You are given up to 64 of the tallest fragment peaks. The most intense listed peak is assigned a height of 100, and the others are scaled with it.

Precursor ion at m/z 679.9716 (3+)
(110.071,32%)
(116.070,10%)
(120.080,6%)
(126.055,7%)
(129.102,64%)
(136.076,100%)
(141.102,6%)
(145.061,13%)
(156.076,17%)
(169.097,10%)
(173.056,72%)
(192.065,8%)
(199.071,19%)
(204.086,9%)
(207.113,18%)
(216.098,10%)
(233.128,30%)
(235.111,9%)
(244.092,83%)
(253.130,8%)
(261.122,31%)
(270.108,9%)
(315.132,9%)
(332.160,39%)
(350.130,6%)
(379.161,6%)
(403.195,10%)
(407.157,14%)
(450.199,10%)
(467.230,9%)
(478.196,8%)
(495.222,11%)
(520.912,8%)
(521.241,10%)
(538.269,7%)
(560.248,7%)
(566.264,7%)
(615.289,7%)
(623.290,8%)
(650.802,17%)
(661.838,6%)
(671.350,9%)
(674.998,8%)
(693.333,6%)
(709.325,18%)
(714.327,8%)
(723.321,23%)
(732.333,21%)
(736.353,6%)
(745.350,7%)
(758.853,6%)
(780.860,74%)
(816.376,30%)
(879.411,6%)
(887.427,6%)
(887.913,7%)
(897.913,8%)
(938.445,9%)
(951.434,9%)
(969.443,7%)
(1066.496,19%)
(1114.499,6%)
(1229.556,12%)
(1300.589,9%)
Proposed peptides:
- DGAYAPYAYGASKYYGSHP (confident)
PTMs: none
Theoretical neutral mass: 2036.8905 Da
Error: +1.2 ppm
Matched intensity: 66%
Backbone bonds with an ion: 12 of 18
Protein match: Cuticle protein 12.5-like isoform X1 (LOC103514025, A0A1S3D9B9)
Protein positions: 179-197
Taxon: Diaphorina citri
Precursor neutral mass: 2036.893 Da
Stretches of unproven order: D1-G2, G10-A11, S12-Y14, Y15-S17
Fragment assignments:
* 110.071 = H immonium
* 116.070 = y(1)
* 136.076 = Y immonium
* 141.102 = int. AP-28
* 145.061 = a(2)
* 169.097 = int. AP
* 173.056 = b(2)
* 216.098 = a(3)
* 233.128 = int. PY-28
* 244.092 = b(3)
* 253.130 = y(2)
* 261.122 = int. PY
* 332.160 = int. YAP
* 379.161 = a(4)
* 403.195 = int. AYAP
* 407.157 = b(4)
* 450.199 = a(5)
* 478.196 = b(5)
* 495.222 = int. YAPY
* 560.248 = y(5)
* 615.289 = y(11)(2+)
* 650.802 = y(12)(2+)
* 732.333 = y(13)(2+)
* 780.860 = y(14)(2+)
* 816.376 = y(15)(2+)
* 897.913 = y(16)(2+)
* 938.445 = y(8)
* 1066.496 = y(10)
* 1229.556 = y(11)
* 1300.589 = y(12)

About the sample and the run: Taxon: Diaphorina citri. Peptides extracted with phenol, chloroform/methanol or TCA/acetone methods, separated by centrifugal ultrafiltration, desalted, and analysed by high-resolution LC-MS/MS on an Orbitrap Fusion Lumos. Which protease was used? None; the peptides were measured undigested. What were the spectra measured on? Orbitrap Fusion Lumos.